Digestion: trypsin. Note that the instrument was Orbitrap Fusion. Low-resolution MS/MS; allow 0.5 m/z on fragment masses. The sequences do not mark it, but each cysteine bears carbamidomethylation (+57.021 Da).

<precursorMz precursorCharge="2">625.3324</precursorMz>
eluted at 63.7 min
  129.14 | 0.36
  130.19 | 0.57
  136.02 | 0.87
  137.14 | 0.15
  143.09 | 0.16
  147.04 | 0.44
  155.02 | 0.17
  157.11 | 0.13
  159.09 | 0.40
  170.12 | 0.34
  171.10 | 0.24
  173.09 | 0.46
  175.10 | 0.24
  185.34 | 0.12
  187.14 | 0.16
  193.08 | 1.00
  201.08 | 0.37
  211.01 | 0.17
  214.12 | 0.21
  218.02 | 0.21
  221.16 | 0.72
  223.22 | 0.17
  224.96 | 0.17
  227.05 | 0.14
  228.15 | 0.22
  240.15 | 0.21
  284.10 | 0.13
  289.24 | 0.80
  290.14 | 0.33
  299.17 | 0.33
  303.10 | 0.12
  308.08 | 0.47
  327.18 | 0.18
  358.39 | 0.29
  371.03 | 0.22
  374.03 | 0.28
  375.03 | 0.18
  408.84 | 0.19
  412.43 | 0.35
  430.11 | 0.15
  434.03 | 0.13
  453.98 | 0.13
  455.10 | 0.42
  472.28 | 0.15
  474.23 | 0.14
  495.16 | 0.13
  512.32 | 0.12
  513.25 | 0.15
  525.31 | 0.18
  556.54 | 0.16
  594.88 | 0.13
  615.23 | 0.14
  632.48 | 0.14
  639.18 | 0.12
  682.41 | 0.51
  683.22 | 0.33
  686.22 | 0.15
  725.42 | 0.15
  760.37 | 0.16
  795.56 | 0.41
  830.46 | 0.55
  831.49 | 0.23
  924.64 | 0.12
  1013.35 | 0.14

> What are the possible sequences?
YYQLPLPAER
How sure: 99%
Other contenders: nothing close

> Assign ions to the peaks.
y1: 175.10
y4: 472.28
y6: 682.41
y7: 795.56
b2: 327.18
b3: 455.10
y1-H2O: 157.11
b6-H2O: 760.37
a2: 299.17

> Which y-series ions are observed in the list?
y1, y4, y6 and y7.

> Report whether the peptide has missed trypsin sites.
None.

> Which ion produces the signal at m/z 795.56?
m/z 795.56 is identified as y7, representing the last 7 residues (LPLPAER), charge 1+.

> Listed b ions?
b2 and b3.